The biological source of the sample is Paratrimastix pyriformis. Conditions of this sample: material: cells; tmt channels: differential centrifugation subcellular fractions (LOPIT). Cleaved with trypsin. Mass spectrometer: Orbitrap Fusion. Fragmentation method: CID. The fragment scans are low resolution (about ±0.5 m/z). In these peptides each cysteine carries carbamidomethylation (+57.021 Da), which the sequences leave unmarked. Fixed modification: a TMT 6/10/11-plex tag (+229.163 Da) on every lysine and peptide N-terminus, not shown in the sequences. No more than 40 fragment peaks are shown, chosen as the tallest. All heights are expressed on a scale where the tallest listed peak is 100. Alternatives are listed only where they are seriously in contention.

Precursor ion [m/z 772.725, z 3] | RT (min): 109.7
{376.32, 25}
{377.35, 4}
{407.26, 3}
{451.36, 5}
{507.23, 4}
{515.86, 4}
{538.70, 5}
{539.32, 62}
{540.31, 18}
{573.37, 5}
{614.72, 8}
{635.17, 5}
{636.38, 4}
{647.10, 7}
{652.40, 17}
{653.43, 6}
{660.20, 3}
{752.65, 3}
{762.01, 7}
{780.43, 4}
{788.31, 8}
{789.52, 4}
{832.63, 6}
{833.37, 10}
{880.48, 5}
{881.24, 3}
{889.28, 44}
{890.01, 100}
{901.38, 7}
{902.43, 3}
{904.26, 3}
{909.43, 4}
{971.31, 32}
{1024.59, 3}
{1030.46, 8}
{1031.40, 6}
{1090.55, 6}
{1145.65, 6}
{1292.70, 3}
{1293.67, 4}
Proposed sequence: AQCAQLEDFDEQLYK (0.99)
Mods: only the fixed ones; Chemical formula: C96[13C]8H160N22[15N]2O33S; Calculated mass: 2315.1509 Da; Intensity explained: 62%; Species: Paratrimastix pyriformis; Neutral mass: 2315.153 Da; Stretches of unproven order: A1-A4
Ion assignments: 376.32 = y1, 539.32 = y2, 652.40 = y3, 780.43 = y4, 909.43 = y5, 1024.59 = y6, 660.20 = b4, 788.31 = b5, 901.38 = b6, 1030.46 = b7, 515.86 = b7++, 1145.65 = b8, 573.37 = b8++, 1292.70 = b9, 833.37 = b12++, 889.28 = b13++, 971.31 = b14++, 880.48 = b13-H2O++, 377.35 = y1 iso1, 540.31 = y2 iso1, 653.43 = y3 iso1, 902.43 = b6 iso1, 1031.40 = b7 iso1